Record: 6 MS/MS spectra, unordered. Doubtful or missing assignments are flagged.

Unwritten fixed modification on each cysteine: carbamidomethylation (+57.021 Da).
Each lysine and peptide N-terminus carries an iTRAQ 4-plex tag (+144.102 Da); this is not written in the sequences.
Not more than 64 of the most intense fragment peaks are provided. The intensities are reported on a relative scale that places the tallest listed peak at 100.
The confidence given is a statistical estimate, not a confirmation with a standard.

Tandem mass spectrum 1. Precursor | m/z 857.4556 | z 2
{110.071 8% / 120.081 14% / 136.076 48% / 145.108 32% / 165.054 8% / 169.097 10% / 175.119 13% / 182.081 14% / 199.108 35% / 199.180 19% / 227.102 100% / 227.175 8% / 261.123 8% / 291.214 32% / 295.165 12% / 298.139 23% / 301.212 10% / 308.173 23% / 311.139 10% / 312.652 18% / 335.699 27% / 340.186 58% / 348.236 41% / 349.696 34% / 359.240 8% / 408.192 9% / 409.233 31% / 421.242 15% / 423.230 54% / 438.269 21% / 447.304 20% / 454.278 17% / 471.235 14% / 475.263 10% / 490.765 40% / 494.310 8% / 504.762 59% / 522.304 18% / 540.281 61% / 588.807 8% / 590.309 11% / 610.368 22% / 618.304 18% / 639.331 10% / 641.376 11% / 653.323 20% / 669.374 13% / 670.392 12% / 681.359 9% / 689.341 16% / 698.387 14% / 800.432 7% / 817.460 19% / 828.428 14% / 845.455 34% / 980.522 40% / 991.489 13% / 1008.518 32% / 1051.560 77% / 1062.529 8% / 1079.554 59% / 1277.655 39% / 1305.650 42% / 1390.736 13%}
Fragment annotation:
- 291.214: y1 +K
- 348.236: y2 +G
- 447.304: y3 +V
- 610.368: y4 +Y
- 308.173: b1 +Y
- 471.235: b2 +Y
- 618.304: b3 +F
- 689.341: b4 +A
- 590.309: a3
- 120.081: imm F
- 136.076: imm Y
- 145.108: whole tag
ID: YYFAVDTVYVGK via the M+1 peak
Certainty: probable, 90%
Elemental formula: C78[13C]6H121N15[15N]2O21 | Theoretical neutral mass: 1711.9065 Da | Intensity explained: 19% | Protein: Protein YIF1B (Yif1b, Q9CX30) | Location: 108-119 | Precursor neutral mass: 1712.897 Da (M+1 peak)

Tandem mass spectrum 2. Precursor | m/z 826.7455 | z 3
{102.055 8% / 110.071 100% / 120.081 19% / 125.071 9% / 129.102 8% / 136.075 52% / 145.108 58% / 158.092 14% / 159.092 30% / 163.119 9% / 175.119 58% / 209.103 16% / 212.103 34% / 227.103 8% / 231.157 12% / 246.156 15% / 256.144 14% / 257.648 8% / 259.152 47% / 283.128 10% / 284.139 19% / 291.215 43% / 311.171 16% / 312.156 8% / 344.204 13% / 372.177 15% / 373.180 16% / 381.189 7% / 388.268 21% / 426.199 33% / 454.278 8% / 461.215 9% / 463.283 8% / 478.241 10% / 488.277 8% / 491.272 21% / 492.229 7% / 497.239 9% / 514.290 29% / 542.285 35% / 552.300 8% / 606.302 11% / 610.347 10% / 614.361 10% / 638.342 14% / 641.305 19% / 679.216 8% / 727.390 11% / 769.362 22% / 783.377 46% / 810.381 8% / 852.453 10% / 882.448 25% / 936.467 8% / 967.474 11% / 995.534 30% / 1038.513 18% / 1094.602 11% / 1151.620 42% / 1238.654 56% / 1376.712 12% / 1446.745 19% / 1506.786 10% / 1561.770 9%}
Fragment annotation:
- 175.119: y1 +R
- 259.152: b1 +N
- 542.285: b3 +PW
- 852.453: b6 +PNV
- 967.474: b7 +D
- 1038.513: b8 +A
- 158.092: y1-NH3
- 478.241: y4-CH4SO
- 641.305: y5-CH4SO
- 769.362: y6-CH4SO
- 882.448: y7-CH4SO
- 995.534: y8-CH4SO
- 1094.602: y9-CH4SO
- 1151.620: y10-CH4SO
- 1238.654: y11-CH4SO
- 1446.745: y13-CH4SO
- 1561.770: y14-CH4SO
- 231.157: a1
- 514.290: a3
- 311.171: internal-PNV
- 381.189: internal-PWP
- 426.199: internal-PNVD
- 497.239: internal-PNVDA
- 110.071: imm H
- 136.075: imm Y
- 159.092: imm W
- 145.108: whole tag
ID: NPWPNVDAHSGVLLQYYGM(ox)R via the M+1 peak
Certainty: possible, 50%
Precursor neutral mass: 2477.215 Da (M+1 peak)

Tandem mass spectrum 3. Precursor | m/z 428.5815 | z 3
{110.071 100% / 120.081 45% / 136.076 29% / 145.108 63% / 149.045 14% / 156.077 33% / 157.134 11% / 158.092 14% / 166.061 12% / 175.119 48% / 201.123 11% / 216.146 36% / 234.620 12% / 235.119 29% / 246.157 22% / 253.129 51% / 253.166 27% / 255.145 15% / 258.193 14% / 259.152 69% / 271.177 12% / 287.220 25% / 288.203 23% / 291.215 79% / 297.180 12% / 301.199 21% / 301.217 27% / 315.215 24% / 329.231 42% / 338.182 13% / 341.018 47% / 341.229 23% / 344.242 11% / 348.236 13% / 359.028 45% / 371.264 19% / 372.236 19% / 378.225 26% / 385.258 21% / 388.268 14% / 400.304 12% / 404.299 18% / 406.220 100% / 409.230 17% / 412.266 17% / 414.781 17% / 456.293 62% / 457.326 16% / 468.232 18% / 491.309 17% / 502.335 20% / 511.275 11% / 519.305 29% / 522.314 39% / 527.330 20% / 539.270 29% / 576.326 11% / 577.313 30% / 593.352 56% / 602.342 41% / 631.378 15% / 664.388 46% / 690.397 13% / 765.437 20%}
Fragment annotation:
- 156.077: y1 +H
- 253.129: y2 +P
- 409.230: y3 +R
- 522.314: y4 +I
- 593.352: y5 +A
- 297.180: y5(2+)
- 664.388: y6 +A
- 765.437: y7 +T
- 259.152: b1 +N
- 406.220: b2 +F
- 519.305: b3 +L
- 235.119: y2-H2O
- 576.326: y5-NH3
- 602.342: b4-H2O
- 378.225: a2
- 491.309: a3
- 341.229: internal-AIR
- 412.266: internal-AAIR
- 110.071: imm H
- 120.081: imm F
- 145.108: whole tag
ID: NFLTAAIRPH
Certainty: confident, 99%
Elemental formula: C56[13C]3H94N17[15N]O14 | Theoretical neutral mass: 1282.7268 Da | Intensity explained: 46% | Protein: Sterol-4-alpha-carboxylate 3-dehydrogenase, decarboxylating (Nsdhl, Q9R1J0) | Location: 181-190 | Precursor neutral mass: 1282.723 Da | Peptide ends: one end was not made by the enzyme

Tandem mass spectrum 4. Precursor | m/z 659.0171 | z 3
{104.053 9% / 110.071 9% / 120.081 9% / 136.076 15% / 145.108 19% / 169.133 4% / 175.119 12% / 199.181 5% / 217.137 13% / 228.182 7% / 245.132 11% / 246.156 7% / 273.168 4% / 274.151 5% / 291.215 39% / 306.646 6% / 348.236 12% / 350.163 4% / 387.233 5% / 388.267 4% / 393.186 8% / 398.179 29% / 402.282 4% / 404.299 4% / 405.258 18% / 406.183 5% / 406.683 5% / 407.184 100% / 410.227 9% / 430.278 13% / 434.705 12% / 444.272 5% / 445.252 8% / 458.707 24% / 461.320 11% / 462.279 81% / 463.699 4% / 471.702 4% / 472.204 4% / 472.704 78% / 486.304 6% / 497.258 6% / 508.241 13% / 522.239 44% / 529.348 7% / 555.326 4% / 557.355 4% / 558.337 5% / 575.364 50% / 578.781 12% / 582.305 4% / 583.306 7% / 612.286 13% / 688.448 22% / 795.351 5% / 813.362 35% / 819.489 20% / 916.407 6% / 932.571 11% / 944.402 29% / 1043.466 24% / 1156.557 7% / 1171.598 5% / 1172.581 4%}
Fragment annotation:
- 291.215: y1 +K
- 405.258: y2 +N
- 462.279: y3 +G
- 575.364: y4 +I
- 688.448: y5 +L
- 819.489: y6 +M
- 932.571: y7 +I
- 273.168: b1 +Q
- 410.227: b2 +H
- 497.258: b3 +S
- 612.286: b4 +S(fo)
- 306.646: b4(2+)
- 350.163: b5(2+) +S
- 813.362: b6 +N
- 407.184: b6(2+)
- 944.402: b7 +M
- 472.704: b7(2+)
- 1043.466: b8 +V
- 522.239: b8(2+)
- 1156.557: b9 +I
- 578.781: b9(2+)
- 444.272: y3-H2O
- 445.252: y3-NH3
- 557.355: y4-H2O
- 558.337: y4-NH3
- 795.351: b6-H2O
- 398.179: b6-H2O(2+)
- 463.699: b7-H2O(2+)
- 916.407: a7
- 217.137: internal-IM-CO
- 245.132: internal-IM
- 104.053: imm M
- 110.071: imm H
- 145.108: whole tag
ID: QHSS(fo)SNMVIMLIGNK
Certainty: probable, 85%
Elemental formula: C78[13C]6H143N23[15N]2O25S2 | Theoretical neutral mass: 1974.0270 Da | Intensity explained: 76% | Protein: Ras-related protein Rab-2B (Rab2b, P59279) | Location: 106-120 | Precursor neutral mass: 1974.029 Da

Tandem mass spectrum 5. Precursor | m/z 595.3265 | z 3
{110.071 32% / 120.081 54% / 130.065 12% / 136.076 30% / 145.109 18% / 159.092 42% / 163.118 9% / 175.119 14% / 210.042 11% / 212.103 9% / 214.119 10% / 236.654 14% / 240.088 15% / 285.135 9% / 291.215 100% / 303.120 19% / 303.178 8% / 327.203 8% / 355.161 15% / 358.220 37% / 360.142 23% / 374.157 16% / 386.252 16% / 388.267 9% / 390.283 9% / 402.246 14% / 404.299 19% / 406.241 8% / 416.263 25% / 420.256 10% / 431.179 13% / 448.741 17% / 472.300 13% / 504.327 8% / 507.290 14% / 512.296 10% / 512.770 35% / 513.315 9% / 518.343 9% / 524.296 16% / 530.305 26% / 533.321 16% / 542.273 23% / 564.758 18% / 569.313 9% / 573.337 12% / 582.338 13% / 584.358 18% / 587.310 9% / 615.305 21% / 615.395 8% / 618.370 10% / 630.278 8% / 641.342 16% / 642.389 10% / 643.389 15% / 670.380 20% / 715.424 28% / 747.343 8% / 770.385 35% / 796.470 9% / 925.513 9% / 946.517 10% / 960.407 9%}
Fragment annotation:
- 291.215: y1 +K
- 404.299: y2 +I
- 303.178: b2 +SA
- 416.263: b3 +I
- 513.315: b4 +P
- 584.358: b5 +A
- 388.267: a3
- 120.081: imm F
- 145.109: whole tag
ID: SAIPAMQLDCFIK via the M+2 peak
Certainty: confident, 99%
Elemental formula: C74[13C]6H132N18[15N]2O21S2 | Theoretical neutral mass: 1780.9459 Da | Intensity explained: 23% | Protein: Peflin (Pef1, Q8BFY6) | Location: 224-236 | Precursor neutral mass: 1782.958 Da (M+2 peak)

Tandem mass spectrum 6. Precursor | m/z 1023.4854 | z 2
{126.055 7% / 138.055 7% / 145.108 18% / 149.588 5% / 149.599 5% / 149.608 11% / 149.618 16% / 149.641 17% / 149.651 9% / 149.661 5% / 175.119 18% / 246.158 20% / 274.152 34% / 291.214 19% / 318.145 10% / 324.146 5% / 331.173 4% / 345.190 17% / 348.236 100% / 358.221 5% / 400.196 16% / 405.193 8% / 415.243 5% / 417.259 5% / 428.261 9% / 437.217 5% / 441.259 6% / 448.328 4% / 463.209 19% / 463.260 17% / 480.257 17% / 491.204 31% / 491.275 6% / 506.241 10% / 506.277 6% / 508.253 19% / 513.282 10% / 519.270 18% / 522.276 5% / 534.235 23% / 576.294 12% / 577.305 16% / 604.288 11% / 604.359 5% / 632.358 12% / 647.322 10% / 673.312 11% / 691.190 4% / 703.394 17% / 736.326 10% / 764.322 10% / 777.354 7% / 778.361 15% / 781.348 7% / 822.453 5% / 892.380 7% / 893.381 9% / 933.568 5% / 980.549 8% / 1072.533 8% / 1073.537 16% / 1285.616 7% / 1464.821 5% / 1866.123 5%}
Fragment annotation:
- 291.214: y1 +K
- 348.236: y2 +G
- 463.260: y3 +N(deam)
- 577.305: y4 +N
- 274.152: b1 +E
- 331.173: b2 +G
- 491.204: b3 +C
- 604.288: b4 +L
- 764.322: b5 +C
- 892.380: b6 +Q
- 246.158: a1
- 463.209: a3
- 576.294: a4
- 736.326: a5
- 318.145: internal-PGY
- 145.108: whole tag
ID: EGCLCQPGYFLNN(deam)GK
Certainty: confident, 99%
Elemental formula: C83[13C]6H136N22[15N]2O27S2 | Theoretical neutral mass: 2044.9590 Da | Intensity explained: 43% | Precursor neutral mass: 2044.956 Da

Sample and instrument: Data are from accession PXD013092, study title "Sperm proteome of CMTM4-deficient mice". The sample was sourced from Mus musculus. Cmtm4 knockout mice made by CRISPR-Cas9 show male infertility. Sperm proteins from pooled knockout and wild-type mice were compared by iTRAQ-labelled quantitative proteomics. Sample conditions: material: sperm; itraq mix: Cmtm4 knockout and wild type. The protease used was trypsin. The instrument used was Q Exactive.